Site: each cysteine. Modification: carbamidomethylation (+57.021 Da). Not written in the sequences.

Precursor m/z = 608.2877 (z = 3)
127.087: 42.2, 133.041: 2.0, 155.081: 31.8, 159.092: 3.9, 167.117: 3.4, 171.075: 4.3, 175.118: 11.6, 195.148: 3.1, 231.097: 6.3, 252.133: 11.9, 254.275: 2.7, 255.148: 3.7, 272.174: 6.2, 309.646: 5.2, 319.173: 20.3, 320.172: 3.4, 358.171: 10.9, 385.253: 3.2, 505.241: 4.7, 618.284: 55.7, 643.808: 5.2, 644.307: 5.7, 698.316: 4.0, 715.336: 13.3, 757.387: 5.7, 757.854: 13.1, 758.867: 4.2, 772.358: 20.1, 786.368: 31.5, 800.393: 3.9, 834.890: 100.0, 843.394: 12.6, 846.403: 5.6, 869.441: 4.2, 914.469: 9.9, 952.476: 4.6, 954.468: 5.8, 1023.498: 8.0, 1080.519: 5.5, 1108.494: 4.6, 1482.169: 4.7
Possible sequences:
- GPPGPMGPP(+15.99)GLAGPPGESGR + a sodium ion in place of a proton (+21.982 Da) (site open) (prob. 20%)
- GPPGPMGPPGLAGPP(+15.99)GESGR plus a sodium ion in place of a proton (+21.982 Da), site not determined (prob. 15%)
Localization is not certain.
Neutral mass: 1821.841 Da
Fragment assignments (top candidate): 127.087 a2; 155.081 b2; 171.075 internal P(+15.99)G; 175.118 y1; 252.133 b3; 319.173 y3; 643.808 y14^2; 644.307 y14^2+i; 757.854 y16^2; 786.368 y17^2; 834.890 y18^2

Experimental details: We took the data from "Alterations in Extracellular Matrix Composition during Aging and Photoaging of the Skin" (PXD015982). The sample was obtained from Homo sapiens. Experimental condition: material: skin, forearm (sun-exposed). Enzyme: trypsin. Instrument: LTQ Orbitrap Velos.